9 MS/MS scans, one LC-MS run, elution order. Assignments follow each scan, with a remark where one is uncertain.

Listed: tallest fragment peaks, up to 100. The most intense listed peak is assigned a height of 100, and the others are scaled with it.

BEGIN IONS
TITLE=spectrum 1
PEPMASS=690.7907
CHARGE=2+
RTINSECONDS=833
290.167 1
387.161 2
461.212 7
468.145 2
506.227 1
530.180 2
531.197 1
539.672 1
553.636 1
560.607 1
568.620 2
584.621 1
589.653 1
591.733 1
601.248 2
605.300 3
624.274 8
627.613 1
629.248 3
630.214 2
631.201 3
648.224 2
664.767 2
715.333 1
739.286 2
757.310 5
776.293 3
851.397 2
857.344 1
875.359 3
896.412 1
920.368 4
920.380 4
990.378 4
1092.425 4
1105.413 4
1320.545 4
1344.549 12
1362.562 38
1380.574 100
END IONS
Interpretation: FKDDVQYGDNR and an aluminium ion in place of three protons (+23.958 Da), position not fixed by the fragments
Match probability: 90%
Explained peaks: y_3-NH3 (387.161); y_4 (461.212); b_4 (530.180); y_5 (624.274); b_5 (629.248); b_6-H2O (739.286); b_6 (757.310); y_7 (851.397); b_7 (920.368); y_8 (990.378); b_9 (1092.425); y_9 (1105.413); prec (1380.574)

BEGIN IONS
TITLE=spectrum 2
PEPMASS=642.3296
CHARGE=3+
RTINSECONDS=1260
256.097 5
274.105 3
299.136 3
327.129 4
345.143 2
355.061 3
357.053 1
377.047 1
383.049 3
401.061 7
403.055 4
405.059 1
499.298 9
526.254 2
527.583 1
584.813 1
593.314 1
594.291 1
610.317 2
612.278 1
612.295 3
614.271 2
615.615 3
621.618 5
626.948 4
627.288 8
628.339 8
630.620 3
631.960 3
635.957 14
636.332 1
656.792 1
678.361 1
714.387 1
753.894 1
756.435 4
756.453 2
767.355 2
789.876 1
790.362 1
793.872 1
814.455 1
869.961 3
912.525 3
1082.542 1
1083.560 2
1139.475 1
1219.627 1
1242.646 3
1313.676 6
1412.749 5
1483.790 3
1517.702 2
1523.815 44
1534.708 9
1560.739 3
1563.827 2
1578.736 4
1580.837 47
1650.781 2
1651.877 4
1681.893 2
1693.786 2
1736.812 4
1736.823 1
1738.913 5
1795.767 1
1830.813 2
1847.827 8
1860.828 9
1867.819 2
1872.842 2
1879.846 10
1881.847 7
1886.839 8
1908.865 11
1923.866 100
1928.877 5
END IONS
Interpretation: GESAPAVATGDGVK[+57.0215]EPLNR
Match probability: 40%
Other candidates: GESAPAVATGD[+57.0215]GVKEPLNR (30%); something else (30%)
Localization is not certain.
Explained peaks (top candidate): b_3-H2O (256.097); b_3 (274.105); b_4-H2O (327.129); b_4 (345.143); y_4 (499.298); b_7-H2O (594.291); b_7 (612.295); y_5 (628.339); prec-H2O 3+ (636.332); y_17 2+ (869.961); y_7 (912.525); y_11 (1242.646); y_12 (1313.676); y_13 (1412.749); y_14 (1483.790); y_15-NH3 (1563.827); y_15 (1580.837); y_16 (1651.877); y_17 (1738.913)

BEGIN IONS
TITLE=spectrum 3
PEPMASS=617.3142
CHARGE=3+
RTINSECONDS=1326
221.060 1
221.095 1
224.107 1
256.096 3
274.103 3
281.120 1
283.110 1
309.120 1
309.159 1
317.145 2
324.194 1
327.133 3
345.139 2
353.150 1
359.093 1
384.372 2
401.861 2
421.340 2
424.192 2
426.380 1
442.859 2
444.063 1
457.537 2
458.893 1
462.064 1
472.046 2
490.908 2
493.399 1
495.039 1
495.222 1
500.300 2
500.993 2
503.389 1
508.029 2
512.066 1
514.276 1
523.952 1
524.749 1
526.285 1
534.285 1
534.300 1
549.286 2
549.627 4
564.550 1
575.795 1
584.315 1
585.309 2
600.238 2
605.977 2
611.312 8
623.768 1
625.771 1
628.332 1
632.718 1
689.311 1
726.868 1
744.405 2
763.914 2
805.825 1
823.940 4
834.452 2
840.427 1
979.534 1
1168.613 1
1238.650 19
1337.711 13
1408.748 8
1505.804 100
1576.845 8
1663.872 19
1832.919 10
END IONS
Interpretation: GESAPAVAT[-18.0106]GDGVKEPLNR
Match probability: 75%
Other candidates: GESAPAVATGD[-18.0106]GVKEPLNR (10%); something else (15%)
Localization is not certain.
Explained peaks (top candidate): b_3-H2O (256.096); b_3 (274.103); a_4 (317.145); b_4-H2O (327.133); b_4 (345.139); b_6-H2O (495.222); y_9 2+ (514.276); y_16 3+ (526.285); y_11-NH3 2+ (575.795); y_11 2+ (584.315); prec-H2O 3+ (611.312); y_5 (628.332); y_15-H2O 2+ (744.405); y_12 (1238.650); y_13 (1337.711); y_14 (1408.748); y_15 (1505.804); y_16 (1576.845); y_17 (1663.872)

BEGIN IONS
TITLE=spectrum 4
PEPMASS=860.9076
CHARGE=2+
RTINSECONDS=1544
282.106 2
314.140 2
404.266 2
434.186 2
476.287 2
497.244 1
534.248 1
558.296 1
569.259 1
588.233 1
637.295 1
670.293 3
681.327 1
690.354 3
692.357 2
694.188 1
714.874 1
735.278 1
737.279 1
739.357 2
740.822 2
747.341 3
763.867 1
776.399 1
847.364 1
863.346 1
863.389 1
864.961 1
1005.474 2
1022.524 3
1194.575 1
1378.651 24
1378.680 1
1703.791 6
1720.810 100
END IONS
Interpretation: LNDPSGDFDN[+0.9840]LGATKR
Match probability: 40%
Other candidates: something else (60%)
Explained peaks: y_3 (404.266); y_13-NH3 2+ (681.327); y_14 2+ (747.341); y_9 (1022.524); y_11 (1194.575); y_13 (1378.651); prec (1720.810)

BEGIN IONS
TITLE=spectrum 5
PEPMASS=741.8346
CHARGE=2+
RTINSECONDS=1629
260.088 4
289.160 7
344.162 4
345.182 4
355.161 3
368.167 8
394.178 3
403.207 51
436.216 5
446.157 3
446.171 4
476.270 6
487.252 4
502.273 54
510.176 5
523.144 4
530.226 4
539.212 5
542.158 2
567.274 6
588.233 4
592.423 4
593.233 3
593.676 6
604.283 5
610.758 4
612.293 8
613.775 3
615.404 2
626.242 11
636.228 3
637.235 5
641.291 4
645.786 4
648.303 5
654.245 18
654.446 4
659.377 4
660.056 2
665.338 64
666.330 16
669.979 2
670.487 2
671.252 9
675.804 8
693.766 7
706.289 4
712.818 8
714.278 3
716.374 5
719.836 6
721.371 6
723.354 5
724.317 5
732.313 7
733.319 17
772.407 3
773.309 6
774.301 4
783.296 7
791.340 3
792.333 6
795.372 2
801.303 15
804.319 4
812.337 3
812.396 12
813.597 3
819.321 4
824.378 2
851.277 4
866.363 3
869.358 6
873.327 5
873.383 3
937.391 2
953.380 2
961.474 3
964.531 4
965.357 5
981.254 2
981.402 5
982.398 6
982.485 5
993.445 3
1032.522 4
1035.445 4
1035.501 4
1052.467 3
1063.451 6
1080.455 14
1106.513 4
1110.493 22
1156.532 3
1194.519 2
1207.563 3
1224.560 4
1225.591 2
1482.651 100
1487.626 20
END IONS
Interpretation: SGDLD[-18.0106]SNFYVNNR
Match probability: 50%
Other candidates: SGDLDS[-18.0106]NFYVNNR (40%)
Localization is not certain.
Explained peaks (top candidate): b_3 (260.088); y_2 (289.160); b_4-H2O (355.161); y_3 (403.207); y_4 (502.273); b_6-H2O (539.212); y_10 2+ (612.293); y_5-NH3 (648.303); b_7-NH3 (654.245); y_5 (665.338); b_7 (671.252); prec-NH3 2+ (733.319); y_6-NH3 (795.372); b_8-NH3 (801.303); y_6 (812.396); b_9 (981.402); b_9 isotope (982.398); a_10 (1052.467); b_10-NH3 (1063.451); b_10 (1080.455); y_9 (1110.493); b_11 (1194.519); prec (1482.651)

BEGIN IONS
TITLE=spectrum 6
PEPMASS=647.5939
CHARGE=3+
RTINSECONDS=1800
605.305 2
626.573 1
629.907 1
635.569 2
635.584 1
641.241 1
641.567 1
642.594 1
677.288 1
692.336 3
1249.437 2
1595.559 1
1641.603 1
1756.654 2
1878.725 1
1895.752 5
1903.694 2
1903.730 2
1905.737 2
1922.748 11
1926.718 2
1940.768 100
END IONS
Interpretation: GKNDFDGFNTDSPEFGR with a calcium ion in place of two protons (+37.947 Da) (unlocalised)
Match probability: 40%
Other candidates: something else (60%)
Explained peaks: y_5 (605.305); b_6 (677.288); y_6 (692.336); b_11 (1249.437); y_14 (1641.603); prec (1940.768)

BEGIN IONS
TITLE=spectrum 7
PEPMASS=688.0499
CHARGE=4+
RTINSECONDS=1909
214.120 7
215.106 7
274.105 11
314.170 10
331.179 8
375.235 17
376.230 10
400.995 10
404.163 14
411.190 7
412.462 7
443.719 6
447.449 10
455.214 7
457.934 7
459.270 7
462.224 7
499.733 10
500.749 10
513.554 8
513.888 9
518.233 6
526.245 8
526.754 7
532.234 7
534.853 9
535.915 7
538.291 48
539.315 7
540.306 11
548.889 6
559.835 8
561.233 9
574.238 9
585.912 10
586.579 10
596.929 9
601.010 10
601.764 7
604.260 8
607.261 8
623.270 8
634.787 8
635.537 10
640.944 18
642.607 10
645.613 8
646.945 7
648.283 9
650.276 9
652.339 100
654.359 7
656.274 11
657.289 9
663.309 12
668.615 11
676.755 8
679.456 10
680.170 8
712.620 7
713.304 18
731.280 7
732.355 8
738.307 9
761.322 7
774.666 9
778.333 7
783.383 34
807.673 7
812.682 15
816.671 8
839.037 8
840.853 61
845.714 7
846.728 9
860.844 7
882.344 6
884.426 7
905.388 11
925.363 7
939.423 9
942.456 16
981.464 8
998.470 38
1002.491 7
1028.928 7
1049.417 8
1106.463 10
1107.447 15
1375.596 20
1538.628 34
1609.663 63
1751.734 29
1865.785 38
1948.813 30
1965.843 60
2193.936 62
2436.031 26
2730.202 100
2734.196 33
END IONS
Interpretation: VDVNQGTTDVDSPTAAAAGGTMNYVTR plus a calcium ion in place of two protons (+37.947 Da), site not determined
Match probability: 40%
Other candidates: something else (60%)
Explained peaks: b_3 (314.170); y_3 (375.235); b_4-NH3 (411.190); y_8-H2O 2+ (462.224); y_5 (652.339); y_15-NH3 2+ (732.355); y_6 (783.383); y_7 (884.426); y_9 (998.470); b_10-H2O (1049.417); b_15 (1538.628); b_16 (1609.663); b_18 (1751.734); b_20 (1865.785); b_21-H2O (1948.813); y_22 (2193.936); y_24 (2436.031)

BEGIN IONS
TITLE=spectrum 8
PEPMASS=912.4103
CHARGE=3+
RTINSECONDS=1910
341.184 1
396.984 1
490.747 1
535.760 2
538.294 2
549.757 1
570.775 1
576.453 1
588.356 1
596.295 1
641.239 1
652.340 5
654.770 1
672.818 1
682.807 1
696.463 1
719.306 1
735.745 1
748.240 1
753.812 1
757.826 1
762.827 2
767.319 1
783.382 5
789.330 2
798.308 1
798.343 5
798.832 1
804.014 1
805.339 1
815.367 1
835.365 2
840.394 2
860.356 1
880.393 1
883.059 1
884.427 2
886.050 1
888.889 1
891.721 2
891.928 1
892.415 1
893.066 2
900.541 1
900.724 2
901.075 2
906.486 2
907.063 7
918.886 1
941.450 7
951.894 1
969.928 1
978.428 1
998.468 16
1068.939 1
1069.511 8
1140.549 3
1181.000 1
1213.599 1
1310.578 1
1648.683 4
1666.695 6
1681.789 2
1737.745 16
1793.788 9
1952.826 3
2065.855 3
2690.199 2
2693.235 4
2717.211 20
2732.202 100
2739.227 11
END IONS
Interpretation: VDVNQGTTDVDSPTAAAAGGTMNYVTR with an aluminium ion in place of three protons (+23.958 Da) (unlocalised)
Match probability: 40%
Other candidates: something else (60%)
Explained peaks: int(PTAA) (341.184); y_4 (538.294); y_11 2+ (570.775); y_5 (652.340); y_6 (783.382); y_7 (884.427); y_8 (941.450); y_9 (998.468); y_10 (1069.511); y_11 (1140.549); b_17-H2O (1648.683); b_17 (1666.695); b_18 (1737.745); b_21 (1952.826); b_22-H2O (2065.855)

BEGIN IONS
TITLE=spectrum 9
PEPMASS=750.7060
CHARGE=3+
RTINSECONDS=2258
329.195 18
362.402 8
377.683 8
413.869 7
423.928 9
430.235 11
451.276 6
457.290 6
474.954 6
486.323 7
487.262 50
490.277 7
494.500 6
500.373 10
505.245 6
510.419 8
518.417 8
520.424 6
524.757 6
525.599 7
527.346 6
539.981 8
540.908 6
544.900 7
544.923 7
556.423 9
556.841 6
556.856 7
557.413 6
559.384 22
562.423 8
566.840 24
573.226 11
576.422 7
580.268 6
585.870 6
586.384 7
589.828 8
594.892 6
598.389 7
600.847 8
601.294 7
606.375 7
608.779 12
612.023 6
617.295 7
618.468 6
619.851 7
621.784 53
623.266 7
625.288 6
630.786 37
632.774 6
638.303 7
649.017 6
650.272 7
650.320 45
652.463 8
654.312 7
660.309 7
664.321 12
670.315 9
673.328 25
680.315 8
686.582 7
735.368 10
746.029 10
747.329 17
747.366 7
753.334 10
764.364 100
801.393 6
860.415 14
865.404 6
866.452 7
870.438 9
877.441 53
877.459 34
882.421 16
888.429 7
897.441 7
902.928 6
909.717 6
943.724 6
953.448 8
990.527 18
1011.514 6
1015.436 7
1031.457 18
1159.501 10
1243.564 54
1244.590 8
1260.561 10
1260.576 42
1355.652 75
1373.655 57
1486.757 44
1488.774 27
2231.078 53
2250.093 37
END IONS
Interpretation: VEN[-17.0265]ALDKDYQTILNYGTPGR
Match probability: 65%
Other candidates: something else (35%)
Explained peaks: y_3 (329.195); y_4 (430.235); y_5 (487.262); b_10 2+ (580.268); b_11-H2O 2+ (621.784); b_6 (625.288); b_11 2+ (630.786); y_6 (650.320); b_7-H2O (735.368); y_7-NH3 (747.329); y_7 (764.364); y_8-NH3 (860.415); y_8 (877.459); b_15 2+ (882.421); y_9 (990.527); y_18 2+ (1011.514); b_9 (1031.457); b_11-NH3 (1243.564); b_11 (1260.576); b_12-H2O (1355.652); b_12 (1373.655); b_13 (1486.757); prec (2250.093)

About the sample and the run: Origin (species): Caulobacter vibrioides NA1000. Recorded for this sample: strain: NA1000; medium: PYE. The enzyme used for digestion was trypsin. MS/MS acquired on timsTOF Pro.